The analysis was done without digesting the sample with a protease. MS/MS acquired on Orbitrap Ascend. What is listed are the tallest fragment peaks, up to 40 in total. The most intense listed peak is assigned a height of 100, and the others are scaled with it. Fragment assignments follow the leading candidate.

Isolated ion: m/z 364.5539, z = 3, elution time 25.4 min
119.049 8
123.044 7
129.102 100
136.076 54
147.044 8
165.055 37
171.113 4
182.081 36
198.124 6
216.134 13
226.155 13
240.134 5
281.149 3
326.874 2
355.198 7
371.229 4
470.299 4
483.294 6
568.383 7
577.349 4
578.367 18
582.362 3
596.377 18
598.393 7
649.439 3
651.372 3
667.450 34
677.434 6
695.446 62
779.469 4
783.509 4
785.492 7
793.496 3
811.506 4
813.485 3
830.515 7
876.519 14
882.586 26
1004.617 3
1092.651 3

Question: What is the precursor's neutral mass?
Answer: It is 1090.640 Da, since (m/z − 1.00728) × 3 gives that value.

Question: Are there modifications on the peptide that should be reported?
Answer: None.

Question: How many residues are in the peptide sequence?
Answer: 9 residues long.

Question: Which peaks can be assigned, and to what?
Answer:
m/z 695.446: int(PKEKLV)
m/z 136.076: imm(Y)
m/z 182.081: y1
m/z 596.377: int(PKEKL)
m/z 876.519: y7
m/z 216.134: b2
m/z 355.198: int(PKE)
m/z 483.294: int(KPKE)
m/z 198.124: b2-H2O
m/z 783.509: a7
m/z 779.469: y6
m/z 470.299: int(EKLV)
m/z 371.229: int(EKL)
m/z 811.506: b7
m/z 1004.617: y8
m/z 793.496: b7-H2O
m/z 281.149: y2
m/z 651.372: y5

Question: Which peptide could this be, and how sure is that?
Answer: SKPKEKLVY, very strong

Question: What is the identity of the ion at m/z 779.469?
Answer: The identity of the m/z 779.469 peak is y6: the last 6 residues (KEKLVY), charge 1+.

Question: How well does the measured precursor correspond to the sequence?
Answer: m/z (calc) = 364.5535; error = +1.1 ppm.